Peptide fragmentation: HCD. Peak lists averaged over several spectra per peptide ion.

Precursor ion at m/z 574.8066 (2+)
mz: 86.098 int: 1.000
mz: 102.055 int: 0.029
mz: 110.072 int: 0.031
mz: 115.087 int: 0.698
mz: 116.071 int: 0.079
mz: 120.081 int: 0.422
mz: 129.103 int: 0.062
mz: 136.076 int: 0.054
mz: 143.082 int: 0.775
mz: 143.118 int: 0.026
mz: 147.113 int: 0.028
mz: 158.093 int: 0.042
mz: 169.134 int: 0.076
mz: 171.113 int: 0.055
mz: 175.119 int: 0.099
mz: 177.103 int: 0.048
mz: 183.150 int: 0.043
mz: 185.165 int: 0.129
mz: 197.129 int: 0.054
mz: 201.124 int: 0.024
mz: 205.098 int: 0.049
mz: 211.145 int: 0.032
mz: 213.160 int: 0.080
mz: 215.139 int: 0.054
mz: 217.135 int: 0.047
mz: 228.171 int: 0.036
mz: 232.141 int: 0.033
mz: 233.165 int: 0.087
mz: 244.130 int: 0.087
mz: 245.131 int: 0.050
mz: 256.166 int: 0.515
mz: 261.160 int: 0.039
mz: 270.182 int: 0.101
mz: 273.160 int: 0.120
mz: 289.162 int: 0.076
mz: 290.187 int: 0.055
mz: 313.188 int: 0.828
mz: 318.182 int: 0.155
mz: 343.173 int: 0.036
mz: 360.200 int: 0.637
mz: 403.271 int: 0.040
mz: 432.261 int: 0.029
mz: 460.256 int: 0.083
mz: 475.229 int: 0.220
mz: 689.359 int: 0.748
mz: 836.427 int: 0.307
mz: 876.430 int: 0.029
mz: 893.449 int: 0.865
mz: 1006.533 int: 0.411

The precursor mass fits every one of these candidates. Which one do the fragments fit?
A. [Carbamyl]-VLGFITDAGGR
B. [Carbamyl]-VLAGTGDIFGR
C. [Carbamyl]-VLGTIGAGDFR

(A)
b and y ions matched in the spectrum: 13 for A, 6 for B and 7 for C.

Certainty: 99%
Ions assigned: 86.098 imm L/I | 115.087 a1 | 120.081 imm F | 143.082 b1 | 143.118 int. LG-CO | 158.093 y1-NH3 | 171.113 int. LG | 175.119 y1 | 177.103 int. GF-CO | 197.129 int. IT-H2O | 205.098 int. GF | 215.139 int. IT | 228.171 a2 | 232.141 y2 | 233.165 int. FI-CO | 256.166 b2 | 261.160 int. FI | 289.162 y3 | 313.188 b3 | 318.182 int. LGF | 343.173 y4-NH3 | 360.200 y4 | 432.261 a4 | 460.256 b4 | 475.229 y5 | 689.359 y7 | 836.427 y8 | 876.430 y9-NH3 | 893.449 y9 | 1006.533 y10